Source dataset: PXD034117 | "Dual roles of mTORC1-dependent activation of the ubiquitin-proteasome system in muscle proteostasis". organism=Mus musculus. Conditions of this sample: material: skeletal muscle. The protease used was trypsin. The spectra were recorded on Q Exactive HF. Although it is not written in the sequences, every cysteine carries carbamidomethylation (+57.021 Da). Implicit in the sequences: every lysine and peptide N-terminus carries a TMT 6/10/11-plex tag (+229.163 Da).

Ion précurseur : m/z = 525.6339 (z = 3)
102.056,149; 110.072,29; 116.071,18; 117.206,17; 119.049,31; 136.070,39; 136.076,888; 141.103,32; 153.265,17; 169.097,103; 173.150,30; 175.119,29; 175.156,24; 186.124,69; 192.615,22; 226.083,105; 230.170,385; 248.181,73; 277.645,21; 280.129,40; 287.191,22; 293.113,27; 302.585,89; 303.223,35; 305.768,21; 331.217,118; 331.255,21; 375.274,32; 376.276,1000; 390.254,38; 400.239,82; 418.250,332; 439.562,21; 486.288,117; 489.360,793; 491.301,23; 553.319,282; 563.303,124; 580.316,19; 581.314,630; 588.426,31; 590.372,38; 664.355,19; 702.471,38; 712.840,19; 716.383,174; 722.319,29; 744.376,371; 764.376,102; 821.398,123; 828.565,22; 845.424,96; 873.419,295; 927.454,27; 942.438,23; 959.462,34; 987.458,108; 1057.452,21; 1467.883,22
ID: TSYYENVIK (prob. 99%)
Mods: only the fixed ones
Formula: C67[13C]8H117N13[15N]2O21
Backbone bonds with an ion: 8 of 8
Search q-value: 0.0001
From protein: Tyrosine--tRNA ligase, cytoplasmic (Yars1, Q91WQ3)
Residues: 94-102
Measured neutral mass: 1573.880 Da
Assignments: 102.056 = imm. E; 136.076 = imm. Y; 230.170 = whole tag; 293.113 = int YE; 303.223 = a_1; 331.217 = b_1; 376.276 = y_1; 390.254 = a_2; 400.239 = b_2-H2O; 418.250 = b_2; 489.360 = y_2; 553.319 = a_3; 563.303 = b_3-H2O; 581.314 = b_3; 588.426 = y_3; 702.471 = y_4; 716.383 = a_4; 744.376 = b_4; 845.424 = a_5; 873.419 = b_5; 959.462 = a_6; 987.458 = b_6